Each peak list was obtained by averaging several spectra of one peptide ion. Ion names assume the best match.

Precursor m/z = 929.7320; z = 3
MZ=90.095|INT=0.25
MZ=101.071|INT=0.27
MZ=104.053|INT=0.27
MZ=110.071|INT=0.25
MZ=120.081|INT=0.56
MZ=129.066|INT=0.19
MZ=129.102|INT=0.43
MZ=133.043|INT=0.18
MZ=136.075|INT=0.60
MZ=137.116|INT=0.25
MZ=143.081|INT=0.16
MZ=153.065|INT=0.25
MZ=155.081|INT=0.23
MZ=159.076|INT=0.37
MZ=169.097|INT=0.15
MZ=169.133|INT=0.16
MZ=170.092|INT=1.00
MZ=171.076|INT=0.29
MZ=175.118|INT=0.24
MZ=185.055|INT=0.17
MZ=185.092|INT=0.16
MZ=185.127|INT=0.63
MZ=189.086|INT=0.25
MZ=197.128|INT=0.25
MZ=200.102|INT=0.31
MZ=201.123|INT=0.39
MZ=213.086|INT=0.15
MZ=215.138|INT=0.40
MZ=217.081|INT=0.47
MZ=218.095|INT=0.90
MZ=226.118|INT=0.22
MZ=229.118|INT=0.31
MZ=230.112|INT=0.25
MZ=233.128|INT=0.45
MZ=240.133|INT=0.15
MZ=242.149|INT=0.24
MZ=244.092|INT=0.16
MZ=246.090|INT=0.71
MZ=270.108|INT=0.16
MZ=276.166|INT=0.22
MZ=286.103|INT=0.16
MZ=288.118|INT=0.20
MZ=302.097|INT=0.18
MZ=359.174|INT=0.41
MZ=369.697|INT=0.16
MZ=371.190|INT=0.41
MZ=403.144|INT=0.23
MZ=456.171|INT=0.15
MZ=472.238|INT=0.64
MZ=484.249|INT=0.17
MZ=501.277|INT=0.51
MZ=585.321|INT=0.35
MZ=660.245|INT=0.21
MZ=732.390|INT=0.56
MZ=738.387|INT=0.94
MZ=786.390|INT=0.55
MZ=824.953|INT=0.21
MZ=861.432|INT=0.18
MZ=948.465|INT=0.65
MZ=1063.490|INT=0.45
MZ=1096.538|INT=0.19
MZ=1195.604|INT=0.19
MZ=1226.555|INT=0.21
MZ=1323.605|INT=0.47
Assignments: 948.465 is y8, 472.238 is y4, 185.127 is y1, 136.075 is immonium Y, 120.081 is immonium F, 732.390 is y6, 1323.605 is y11, 217.081 is b2, 1063.490 is y9, 371.190 is y3, 585.321 is y5, 189.086 is a2, 403.144 is b4, 660.245 is b7, 1226.555 is y10, 288.118 is b3, 133.043 is immonium C(cam), 302.097 is internal DAD, 861.432 is y7, 270.108 is b3-H2O, 456.171 is b5-H2O
Possible peptides:
#1 TDADAADLITSDC(cam)DPYDSEFITGER(+10) (prob. 99%)
Modified residues: carbamidomethylation on C13 and a heavy SILAC label on R25 | Share of listed intensity explained: 36% | Bonds covered: 14 of 24 | Protein: Isocitrate lyase (aceA, P0A9G6) | Protein positions: 233-257 | Protein's organism: Escherichia coli

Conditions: Sampled organism(s): Escherichia coli. The spectra were recorded with HCD fragmentation.